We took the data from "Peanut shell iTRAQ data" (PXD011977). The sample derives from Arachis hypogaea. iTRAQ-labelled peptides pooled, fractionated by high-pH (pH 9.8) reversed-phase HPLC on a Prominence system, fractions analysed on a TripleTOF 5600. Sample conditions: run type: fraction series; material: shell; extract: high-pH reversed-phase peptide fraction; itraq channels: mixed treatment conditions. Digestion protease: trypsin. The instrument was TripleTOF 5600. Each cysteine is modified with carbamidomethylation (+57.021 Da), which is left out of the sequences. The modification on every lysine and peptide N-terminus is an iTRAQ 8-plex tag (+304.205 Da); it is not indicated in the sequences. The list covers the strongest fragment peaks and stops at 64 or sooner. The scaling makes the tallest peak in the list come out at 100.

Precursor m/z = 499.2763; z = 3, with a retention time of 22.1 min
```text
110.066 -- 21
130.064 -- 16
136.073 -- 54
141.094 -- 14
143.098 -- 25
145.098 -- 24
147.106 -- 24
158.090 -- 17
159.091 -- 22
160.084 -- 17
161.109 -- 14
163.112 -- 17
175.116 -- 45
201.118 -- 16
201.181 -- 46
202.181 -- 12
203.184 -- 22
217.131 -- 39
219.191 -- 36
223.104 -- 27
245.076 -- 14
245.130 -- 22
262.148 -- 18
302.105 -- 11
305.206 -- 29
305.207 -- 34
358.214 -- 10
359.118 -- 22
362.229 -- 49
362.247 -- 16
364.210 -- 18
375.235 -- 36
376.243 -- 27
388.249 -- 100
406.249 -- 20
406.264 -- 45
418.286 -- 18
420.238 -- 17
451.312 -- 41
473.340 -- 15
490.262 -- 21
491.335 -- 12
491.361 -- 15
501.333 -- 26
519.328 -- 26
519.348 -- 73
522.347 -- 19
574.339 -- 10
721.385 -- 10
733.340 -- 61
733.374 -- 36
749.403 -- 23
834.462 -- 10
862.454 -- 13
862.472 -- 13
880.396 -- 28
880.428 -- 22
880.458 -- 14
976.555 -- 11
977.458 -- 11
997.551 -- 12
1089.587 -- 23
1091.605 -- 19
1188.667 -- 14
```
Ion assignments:
| m/z | ion |
|---|---|
| 175.116 | y1 |
| 262.148 | y2 |
| 375.235 | y3 |
| 490.262 | y4 |
| 733.340 | y7 |
| 880.428 | y8 |
| 977.458 | y9 |
| 406.264 | b1 |
| 519.348 | b2 |
| 158.090 | y1-NH3 |
| 358.214 | y3-NH3 |
| 501.333 | b2-H2O |
| 359.118 | internal GGED |
Rank 1: TLPFGGEDISR
ID confidence: 99%
Chemical formula: C59[13C]7H106N17[15N]O21 | Theoretical neutral mass: 1494.7985 Da | Measured neutral mass: 1494.807 Da | Stretches of unproven order: G5-E7